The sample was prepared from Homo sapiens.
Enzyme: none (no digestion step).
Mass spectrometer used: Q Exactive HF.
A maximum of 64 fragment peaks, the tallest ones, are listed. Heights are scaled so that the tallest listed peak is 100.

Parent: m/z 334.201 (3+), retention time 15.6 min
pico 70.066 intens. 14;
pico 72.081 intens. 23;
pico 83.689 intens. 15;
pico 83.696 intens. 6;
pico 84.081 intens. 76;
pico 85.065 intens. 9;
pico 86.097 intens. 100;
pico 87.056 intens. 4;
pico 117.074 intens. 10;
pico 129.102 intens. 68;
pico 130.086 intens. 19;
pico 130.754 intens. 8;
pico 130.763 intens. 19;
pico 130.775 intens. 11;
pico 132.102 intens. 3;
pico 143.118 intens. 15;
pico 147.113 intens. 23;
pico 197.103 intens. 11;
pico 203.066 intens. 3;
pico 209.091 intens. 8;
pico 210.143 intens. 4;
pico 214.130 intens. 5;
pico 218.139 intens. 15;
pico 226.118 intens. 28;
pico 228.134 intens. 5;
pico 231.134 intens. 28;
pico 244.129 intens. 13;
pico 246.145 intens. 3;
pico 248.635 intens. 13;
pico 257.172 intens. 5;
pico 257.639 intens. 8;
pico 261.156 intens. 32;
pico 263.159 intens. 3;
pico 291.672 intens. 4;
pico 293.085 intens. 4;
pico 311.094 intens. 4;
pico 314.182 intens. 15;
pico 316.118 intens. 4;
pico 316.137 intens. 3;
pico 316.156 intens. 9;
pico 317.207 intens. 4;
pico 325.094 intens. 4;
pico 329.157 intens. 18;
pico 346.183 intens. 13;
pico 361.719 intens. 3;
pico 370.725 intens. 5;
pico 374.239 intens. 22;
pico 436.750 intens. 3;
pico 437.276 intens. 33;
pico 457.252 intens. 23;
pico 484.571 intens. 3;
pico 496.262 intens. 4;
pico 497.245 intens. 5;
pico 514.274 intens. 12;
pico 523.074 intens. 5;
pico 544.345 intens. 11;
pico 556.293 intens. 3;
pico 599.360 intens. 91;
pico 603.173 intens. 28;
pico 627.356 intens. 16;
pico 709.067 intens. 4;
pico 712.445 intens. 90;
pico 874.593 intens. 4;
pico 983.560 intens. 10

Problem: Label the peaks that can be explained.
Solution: [(86.097, "imm(L/I)"), (599.360, "a6"), (84.081, "imm(K-NH3)"), (129.102, "y1-H2O"), (261.156, "y2"), (147.113, "y1"), (457.252, "b4"), (374.239, "y3"), (130.086, "y1-NH3"), (329.157, "b3"), (627.356, "b6"), (314.182, "b6++"), (244.129, "y2-NH3"), (248.635, "b5-H2O++"), (514.274, "b5"), (197.103, "b2-NH3"), (544.345, "y5"), (257.639, "b5++"), (214.130, "b2"), (497.245, "b5-NH3"), (370.725, "b7++"), (496.262, "b5-H2O"), (87.056, "imm(N)"), (361.719, "b7-H2O++"), (263.159, "y7+++")]

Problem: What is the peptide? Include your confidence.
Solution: {"GRDKGLINK": "confident"}